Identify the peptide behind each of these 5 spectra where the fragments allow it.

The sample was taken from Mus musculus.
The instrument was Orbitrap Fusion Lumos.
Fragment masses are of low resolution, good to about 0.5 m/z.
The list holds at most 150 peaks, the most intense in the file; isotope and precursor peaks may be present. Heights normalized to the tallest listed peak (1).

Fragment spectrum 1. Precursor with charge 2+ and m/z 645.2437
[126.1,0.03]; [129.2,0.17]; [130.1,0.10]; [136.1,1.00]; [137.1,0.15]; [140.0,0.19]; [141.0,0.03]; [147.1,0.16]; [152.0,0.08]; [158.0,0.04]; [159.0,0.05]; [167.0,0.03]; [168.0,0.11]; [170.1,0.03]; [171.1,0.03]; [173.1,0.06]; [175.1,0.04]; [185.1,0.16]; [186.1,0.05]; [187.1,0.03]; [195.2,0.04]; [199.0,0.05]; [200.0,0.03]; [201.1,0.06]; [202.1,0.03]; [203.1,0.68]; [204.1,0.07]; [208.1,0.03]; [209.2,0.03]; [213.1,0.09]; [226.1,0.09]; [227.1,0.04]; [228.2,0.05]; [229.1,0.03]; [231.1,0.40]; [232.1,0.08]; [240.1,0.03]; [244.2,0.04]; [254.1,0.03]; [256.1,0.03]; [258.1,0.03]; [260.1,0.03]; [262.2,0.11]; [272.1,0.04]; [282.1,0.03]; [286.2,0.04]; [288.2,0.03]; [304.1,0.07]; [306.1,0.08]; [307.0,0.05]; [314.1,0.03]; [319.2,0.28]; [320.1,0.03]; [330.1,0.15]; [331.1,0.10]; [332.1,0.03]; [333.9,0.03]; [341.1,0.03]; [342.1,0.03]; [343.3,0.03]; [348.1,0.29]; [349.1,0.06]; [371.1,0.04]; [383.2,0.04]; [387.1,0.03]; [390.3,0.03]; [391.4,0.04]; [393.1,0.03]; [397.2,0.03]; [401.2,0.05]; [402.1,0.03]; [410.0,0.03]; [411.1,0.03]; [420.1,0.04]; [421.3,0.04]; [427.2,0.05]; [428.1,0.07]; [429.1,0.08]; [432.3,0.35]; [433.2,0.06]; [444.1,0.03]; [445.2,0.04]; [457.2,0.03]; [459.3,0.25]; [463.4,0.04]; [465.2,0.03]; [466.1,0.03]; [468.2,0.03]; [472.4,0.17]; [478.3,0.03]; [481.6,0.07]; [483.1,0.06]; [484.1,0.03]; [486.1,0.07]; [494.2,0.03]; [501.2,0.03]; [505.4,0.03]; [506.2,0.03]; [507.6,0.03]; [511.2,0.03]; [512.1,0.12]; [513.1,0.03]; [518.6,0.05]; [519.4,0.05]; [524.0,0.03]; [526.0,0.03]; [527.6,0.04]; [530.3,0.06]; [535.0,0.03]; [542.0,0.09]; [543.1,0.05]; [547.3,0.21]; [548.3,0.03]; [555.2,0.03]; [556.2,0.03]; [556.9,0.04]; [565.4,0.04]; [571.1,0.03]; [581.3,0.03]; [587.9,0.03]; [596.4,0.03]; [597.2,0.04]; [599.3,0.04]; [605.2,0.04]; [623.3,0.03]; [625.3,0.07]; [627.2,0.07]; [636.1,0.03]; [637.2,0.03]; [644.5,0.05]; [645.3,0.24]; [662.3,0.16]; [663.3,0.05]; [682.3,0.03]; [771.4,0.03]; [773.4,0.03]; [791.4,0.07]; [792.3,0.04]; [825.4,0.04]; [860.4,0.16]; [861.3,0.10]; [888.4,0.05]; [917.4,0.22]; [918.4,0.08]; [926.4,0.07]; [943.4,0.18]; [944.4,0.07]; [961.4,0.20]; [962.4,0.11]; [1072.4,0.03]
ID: TETS[+79.9663]EDDLGDK
Estimated probability: 0.60
Runners-up: TET[+79.9663]SEDDLGDK (prob. 0.35)
Neutral mass: 1288.473 Da
Fragment assignments (first sequence): 129.2 (y1-18), 147.1 (y1), 203.1 (a2), 213.1 (b2-18), 231.1 (b2), 244.2 (y2-18), 262.2 (y2), 304.1 (a3), 314.1 (b3-18), 319.2 (y3), 401.2 (b4-98), 432.3 (y4), 433.2 (y4 M+1), 547.3 (y5), 548.3 (y5 M+1), 662.3 (y6), 663.3 (y6 M+1), 773.4 (y7-18), 791.4 (y7), 792.3 (y7 M+1), 860.4 (y8-98), 861.3 (y8-98 M+1), 943.4 (a8), 961.4 (y9-98), 962.4 (y9-98 M+1)

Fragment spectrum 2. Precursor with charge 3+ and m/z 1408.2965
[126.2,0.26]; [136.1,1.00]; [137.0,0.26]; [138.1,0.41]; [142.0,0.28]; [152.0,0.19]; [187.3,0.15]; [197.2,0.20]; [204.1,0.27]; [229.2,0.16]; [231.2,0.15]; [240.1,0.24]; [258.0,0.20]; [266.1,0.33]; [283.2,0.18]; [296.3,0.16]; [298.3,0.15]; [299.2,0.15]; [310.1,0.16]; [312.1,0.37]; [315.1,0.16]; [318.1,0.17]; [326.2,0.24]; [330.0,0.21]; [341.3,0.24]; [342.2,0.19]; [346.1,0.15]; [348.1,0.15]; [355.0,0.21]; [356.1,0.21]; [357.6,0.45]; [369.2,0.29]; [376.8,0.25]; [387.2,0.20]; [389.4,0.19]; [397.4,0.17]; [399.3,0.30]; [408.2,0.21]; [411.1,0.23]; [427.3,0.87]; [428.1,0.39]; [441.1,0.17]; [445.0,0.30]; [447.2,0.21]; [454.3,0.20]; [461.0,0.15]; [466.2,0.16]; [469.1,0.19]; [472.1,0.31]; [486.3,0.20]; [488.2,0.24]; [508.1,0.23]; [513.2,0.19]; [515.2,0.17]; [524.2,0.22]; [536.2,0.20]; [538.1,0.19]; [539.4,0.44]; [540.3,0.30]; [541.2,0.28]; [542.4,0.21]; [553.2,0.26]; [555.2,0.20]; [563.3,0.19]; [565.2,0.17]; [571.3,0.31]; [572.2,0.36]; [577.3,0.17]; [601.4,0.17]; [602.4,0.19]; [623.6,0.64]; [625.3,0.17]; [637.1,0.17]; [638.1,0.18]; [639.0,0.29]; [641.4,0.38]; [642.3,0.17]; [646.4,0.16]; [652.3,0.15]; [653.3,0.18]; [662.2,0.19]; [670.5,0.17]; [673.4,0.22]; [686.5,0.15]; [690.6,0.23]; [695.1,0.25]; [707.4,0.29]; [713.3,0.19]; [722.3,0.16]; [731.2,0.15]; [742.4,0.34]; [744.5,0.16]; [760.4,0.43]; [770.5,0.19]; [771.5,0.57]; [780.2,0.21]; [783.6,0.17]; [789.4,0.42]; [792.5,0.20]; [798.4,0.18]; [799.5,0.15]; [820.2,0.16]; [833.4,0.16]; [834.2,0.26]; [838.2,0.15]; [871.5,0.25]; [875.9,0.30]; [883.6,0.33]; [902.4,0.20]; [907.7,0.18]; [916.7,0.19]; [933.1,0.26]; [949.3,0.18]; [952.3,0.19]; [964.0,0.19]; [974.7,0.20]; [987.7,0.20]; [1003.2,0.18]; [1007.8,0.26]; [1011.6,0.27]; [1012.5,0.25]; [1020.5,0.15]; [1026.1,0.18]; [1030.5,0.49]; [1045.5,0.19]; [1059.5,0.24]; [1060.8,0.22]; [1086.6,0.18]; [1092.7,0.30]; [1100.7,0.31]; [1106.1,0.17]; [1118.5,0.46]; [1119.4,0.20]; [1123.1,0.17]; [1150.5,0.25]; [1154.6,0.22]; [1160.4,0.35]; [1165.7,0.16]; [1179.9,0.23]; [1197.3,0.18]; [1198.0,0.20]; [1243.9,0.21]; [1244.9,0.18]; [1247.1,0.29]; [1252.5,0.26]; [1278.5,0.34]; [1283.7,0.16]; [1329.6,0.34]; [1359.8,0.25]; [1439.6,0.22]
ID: unidentified
Neutral mass: 4221.868 Da

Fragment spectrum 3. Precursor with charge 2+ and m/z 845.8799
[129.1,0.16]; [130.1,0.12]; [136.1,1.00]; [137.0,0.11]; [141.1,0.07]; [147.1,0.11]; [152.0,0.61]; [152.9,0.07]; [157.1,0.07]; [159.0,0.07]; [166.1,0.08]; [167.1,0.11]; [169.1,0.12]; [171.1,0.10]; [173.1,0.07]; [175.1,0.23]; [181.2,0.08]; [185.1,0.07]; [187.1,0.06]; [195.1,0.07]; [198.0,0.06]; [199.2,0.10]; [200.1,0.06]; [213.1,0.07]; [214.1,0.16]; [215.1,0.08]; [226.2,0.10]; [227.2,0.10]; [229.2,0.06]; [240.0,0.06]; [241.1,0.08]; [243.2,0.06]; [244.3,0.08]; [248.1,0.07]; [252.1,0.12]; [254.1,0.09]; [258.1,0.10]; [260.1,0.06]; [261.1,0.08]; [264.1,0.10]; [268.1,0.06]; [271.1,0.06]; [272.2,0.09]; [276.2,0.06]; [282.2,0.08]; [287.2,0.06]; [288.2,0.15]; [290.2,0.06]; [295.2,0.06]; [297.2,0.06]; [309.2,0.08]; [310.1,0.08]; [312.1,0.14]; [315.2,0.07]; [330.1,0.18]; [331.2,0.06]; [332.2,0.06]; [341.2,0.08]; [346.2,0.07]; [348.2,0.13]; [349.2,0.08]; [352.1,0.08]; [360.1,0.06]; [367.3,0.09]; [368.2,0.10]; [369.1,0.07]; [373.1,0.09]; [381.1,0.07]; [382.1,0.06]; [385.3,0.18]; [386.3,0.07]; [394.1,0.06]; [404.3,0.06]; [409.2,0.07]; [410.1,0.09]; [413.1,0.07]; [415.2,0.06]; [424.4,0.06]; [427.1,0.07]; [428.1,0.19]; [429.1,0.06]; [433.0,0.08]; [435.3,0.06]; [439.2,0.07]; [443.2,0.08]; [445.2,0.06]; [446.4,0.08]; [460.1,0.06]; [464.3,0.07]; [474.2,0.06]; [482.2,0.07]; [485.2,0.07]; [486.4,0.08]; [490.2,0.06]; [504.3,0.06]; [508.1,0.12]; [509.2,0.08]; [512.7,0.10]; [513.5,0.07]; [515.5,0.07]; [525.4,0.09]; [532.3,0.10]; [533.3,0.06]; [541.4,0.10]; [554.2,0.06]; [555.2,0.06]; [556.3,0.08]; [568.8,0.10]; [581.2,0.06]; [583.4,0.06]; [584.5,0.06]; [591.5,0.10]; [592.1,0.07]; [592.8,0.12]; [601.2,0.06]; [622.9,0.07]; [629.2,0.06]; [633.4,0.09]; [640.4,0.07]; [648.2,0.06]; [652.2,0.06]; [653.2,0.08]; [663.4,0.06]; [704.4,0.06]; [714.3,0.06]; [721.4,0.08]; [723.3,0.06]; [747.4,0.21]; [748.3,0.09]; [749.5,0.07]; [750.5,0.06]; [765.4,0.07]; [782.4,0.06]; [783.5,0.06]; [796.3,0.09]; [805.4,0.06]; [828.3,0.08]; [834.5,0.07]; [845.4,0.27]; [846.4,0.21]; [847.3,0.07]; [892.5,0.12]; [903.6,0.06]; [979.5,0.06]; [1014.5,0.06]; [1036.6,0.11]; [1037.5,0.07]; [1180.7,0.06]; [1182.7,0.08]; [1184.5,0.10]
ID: no confident match
Neutral mass: 1689.745 Da

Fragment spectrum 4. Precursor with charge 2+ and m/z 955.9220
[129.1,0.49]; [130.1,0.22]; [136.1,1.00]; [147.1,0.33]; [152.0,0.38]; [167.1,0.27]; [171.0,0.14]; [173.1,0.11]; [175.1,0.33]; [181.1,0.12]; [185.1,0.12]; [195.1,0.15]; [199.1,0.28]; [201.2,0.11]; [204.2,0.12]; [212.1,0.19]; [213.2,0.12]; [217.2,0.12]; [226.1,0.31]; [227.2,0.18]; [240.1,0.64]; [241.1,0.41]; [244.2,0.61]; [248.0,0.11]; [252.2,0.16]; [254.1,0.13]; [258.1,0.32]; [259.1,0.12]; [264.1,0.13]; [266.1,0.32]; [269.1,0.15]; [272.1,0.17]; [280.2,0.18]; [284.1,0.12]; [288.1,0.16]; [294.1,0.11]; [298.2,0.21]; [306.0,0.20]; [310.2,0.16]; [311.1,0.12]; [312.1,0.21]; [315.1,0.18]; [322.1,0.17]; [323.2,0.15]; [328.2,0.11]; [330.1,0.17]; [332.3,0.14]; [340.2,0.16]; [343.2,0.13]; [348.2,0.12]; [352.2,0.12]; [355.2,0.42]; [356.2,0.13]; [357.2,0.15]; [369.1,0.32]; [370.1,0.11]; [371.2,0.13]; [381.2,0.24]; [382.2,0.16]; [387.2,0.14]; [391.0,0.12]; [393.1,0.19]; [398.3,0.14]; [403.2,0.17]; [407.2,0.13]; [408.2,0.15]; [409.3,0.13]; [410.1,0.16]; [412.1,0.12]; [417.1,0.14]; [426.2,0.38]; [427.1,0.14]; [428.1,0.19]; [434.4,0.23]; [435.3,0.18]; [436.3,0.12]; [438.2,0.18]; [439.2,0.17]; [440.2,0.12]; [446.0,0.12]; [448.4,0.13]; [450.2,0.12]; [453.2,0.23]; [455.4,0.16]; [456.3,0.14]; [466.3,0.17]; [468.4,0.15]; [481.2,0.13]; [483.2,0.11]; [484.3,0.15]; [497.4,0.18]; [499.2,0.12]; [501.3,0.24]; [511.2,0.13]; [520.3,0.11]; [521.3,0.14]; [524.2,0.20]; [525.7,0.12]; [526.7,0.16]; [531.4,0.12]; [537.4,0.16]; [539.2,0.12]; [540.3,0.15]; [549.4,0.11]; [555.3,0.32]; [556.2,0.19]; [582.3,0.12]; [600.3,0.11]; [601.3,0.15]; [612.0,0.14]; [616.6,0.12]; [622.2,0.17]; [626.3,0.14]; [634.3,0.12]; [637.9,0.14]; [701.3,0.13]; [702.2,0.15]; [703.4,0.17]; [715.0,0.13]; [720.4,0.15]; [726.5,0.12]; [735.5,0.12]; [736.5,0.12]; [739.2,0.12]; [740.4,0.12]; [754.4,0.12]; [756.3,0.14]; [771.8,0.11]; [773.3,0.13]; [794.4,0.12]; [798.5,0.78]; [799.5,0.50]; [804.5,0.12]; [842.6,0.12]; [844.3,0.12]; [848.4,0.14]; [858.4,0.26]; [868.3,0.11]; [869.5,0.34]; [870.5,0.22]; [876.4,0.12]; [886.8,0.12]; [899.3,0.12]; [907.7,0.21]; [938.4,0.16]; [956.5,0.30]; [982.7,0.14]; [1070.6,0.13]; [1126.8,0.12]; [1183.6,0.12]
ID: EQESS[+79.9663]SGGSLAPTVQEPK
Estimated probability: 0.35
Runners-up: EQESSS[+79.9663]GGSLAPTVQEPK (prob. 0.30); EQES[+79.9663]SSGGSLAPTVQEPK (prob. 0.20); EQESSSGGS[+79.9663]LAPTVQEPK (prob. 0.15)
Neutral mass: 1909.829 Da
Fragment assignments (first sequence): 129.1 (y1-18), 147.1 (y1), 226.1 (y2-18), 240.1 (b2-18), 244.2 (y2), 258.1 (b2), 355.2 (y3-18), 369.1 (b3-18), 387.2 (b3), 484.3 (y4-17), 501.3 (y4), 600.3 (y5), 701.3 (y6), 798.5 (y7), 799.5 (y7 M+1), 869.5 (y8), 870.5 (y8 M+1), 1183.6 (y12)

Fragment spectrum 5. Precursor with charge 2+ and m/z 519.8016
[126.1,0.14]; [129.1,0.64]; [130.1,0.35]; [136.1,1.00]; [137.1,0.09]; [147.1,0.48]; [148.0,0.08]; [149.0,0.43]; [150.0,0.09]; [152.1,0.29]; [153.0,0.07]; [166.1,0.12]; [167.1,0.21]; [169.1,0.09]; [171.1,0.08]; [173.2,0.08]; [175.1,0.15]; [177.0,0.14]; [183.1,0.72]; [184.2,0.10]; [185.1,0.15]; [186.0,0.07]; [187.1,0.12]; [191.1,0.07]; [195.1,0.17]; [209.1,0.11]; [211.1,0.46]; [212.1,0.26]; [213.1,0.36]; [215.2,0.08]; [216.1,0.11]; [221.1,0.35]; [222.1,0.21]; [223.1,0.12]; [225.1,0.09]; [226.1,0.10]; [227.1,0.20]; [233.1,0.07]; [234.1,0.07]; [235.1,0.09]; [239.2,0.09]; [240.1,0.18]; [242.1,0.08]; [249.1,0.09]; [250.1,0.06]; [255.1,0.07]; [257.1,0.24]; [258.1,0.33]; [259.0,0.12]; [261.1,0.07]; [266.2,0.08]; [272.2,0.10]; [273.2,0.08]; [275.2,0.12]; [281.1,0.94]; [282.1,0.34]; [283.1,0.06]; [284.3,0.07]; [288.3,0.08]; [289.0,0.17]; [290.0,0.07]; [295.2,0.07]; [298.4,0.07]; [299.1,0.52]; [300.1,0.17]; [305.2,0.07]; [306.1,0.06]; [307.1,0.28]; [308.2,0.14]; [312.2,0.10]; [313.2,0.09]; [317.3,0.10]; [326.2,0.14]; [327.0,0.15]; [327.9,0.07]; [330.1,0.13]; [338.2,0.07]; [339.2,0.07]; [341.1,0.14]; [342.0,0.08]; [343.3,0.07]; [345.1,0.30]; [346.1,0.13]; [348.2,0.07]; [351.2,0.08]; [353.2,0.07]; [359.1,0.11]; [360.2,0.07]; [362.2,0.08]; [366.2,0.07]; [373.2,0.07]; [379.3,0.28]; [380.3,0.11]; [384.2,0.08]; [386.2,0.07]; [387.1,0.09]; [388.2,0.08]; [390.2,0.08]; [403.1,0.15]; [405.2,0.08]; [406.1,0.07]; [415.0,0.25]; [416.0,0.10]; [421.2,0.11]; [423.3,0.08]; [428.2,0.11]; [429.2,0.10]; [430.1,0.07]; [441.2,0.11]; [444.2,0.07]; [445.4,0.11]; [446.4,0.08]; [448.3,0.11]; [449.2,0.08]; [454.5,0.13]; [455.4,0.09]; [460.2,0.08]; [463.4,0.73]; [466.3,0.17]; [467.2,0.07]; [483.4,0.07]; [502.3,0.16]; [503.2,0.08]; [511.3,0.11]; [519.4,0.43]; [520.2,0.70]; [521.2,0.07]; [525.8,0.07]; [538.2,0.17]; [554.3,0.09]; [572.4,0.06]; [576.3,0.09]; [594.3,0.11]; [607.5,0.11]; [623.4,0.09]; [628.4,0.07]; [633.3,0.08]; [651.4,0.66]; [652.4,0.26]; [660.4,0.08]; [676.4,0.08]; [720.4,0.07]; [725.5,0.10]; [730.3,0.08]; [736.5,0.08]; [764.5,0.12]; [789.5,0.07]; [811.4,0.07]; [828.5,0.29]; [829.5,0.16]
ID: S[+79.9663]LLSGLLKK
Estimated probability: 0.45
Runners-up: SLLS[+79.9663]GLLKK (prob. 0.25)
Neutral mass: 1037.589 Da
Fragment assignments (first sequence): 129.1 (y1-18), 147.1 (y1), 183.1 (b2-98), 275.2 (y2), 281.1 (b2), 366.2 (a3), 538.2 (b5), 628.4 (y6-17), 633.3 (b6-18), 651.4 (b6), 652.4 (b6 M+1), 764.5 (b7)